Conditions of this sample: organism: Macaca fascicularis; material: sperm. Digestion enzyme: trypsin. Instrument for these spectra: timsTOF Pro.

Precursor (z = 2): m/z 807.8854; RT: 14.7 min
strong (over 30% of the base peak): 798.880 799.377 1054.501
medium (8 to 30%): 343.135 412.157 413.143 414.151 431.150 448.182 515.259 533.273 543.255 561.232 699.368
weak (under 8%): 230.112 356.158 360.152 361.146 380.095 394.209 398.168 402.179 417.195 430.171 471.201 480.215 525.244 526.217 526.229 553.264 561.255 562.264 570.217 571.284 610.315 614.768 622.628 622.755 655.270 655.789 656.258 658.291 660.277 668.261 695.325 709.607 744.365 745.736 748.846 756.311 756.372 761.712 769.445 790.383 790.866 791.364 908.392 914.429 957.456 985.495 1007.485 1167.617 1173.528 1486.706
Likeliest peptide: QTMSLPEESHSQIK (90%)
Mass error: -9.7 ppm; Intensity explained: 53%; Observed mass: 1613.756 Da
Explained peaks: b2+ = 230.112; b3-H2O+ = 343.135; b3+ = 361.146; b4-H2O+ = 430.171; b4-NH3+ = 431.150; b4+ = 448.182; a5+ = 533.273; b5-H2O+ = 543.255; b5+ = 561.255; y6+ = 699.368; parent-H2O++ = 798.880; parent-NH3++ = 799.377; y8+ = 957.456; y9+ = 1054.501; y10+ = 1167.617; y13+ = 1486.706